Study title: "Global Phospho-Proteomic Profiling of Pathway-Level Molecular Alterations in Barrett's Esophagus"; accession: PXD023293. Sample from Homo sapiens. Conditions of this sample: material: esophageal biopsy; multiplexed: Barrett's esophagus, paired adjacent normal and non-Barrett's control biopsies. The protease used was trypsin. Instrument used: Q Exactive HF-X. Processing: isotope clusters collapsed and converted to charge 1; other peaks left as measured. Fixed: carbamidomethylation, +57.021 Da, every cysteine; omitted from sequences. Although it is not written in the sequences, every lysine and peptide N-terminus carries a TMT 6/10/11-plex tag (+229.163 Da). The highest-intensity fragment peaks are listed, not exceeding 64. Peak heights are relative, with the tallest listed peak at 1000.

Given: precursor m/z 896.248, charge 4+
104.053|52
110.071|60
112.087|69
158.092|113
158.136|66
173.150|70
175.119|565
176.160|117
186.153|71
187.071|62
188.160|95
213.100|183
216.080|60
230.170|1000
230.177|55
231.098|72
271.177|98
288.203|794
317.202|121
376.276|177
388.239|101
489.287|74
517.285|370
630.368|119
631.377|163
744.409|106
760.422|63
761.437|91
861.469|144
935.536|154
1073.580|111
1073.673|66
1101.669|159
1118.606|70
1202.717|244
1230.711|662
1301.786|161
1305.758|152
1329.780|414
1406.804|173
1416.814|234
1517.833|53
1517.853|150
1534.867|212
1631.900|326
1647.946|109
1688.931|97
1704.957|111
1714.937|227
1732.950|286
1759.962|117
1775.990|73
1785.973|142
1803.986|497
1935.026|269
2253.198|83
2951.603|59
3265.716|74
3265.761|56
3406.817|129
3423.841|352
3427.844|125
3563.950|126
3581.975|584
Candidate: SAELNKEVSTNTAMIQTSKTEITELR
Estimated confidence: 99%
PTMs: only the fixed ones | Calculated monoisotopic mass: 3580.9591 Da | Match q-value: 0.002
Labelled peaks: 230.170 = whole tag | 288.203 = y2 | 1230.711 = b7 | 3581.975 = precursor | 175.119 = y1 | 1803.986 = b13 | 1329.780 = b8 | 517.285 = b3 | 1631.900 = b11 | 1732.950 = b12 | 1935.026 = b14 | 1202.717 = a7 | 1416.814 = b9 | 1714.937 = b12-H2O | 1534.867 = y11 | 1406.804 = y10 | 631.377 = y5 | 1301.786 = a8 | 1101.669 = b6 | 1305.758 = y9 | 1517.853 = b10 | 861.469 = y7 | 1785.973 = b13-H2O | 317.202 = b1 | 630.368 = b4 | 158.092 = y1-NH3 | 1704.957 = a12 | 1647.946 = y12 | 744.409 = b5 | 388.239 = b2 | 271.177 = y2-NH3 | 2253.198 = y18 | 489.287 = a3 | 1775.990 = a13 | 231.098 = internal TE | 112.087 = imm R-NH3 | 1073.673 = a6 | 760.422 = y6 | 2951.603 = b21 | 3265.761 = y25 | 1517.833 = y11-NH3 | 104.053 = imm M